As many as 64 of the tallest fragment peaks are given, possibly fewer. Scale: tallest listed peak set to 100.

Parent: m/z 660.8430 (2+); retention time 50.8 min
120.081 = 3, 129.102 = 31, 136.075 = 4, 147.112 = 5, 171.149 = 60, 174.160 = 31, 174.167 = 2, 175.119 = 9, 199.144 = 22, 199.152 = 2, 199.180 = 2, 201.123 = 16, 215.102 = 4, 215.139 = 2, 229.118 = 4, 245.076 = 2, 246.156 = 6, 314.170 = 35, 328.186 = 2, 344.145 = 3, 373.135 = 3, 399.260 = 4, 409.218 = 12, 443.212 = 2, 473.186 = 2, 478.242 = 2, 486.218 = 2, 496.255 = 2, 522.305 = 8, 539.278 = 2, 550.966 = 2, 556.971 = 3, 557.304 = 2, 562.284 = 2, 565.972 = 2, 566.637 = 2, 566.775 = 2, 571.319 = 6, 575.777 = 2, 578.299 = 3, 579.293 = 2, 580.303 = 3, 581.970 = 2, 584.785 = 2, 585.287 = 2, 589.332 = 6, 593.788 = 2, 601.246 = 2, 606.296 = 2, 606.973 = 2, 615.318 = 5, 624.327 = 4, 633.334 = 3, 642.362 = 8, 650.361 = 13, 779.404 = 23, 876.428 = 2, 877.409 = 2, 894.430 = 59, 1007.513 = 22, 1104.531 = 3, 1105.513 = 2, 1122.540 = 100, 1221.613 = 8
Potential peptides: {"VVDIDEQIYAR": "99%"}
Mods: none; Chemical formula: C58H93N15O20; Calculated mass: 1319.6721 Da; Error: -0.5 ppm; Matched intensity: 73%; Order not fixed by the main ion series: none
Fragment ions: y1 (175.119), y2 (246.156), y3 (409.218), y4 (522.305), y5 (650.361), y6 (779.404), y7 (894.430), y8 (1007.513), y9 (1122.540), y10 (1221.613), b2 (199.144), b3 (314.170), y5-NH3 (633.334), y7-NH3 (877.409), y9-H2O (1104.531), y9-NH3 (1105.513), a2 (171.149), DI-CO internal (201.123), VD internal (215.102), DI internal (229.118), DE internal (245.076), VDI internal (328.186), DID internal (344.145), DEQ internal (373.135), VDID internal (443.212), DIDE internal (473.186), IDEQ internal (486.218), Y immonium (136.075)

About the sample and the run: The protease here was trypsin. The instrument in this experiment was Q Exactive HF.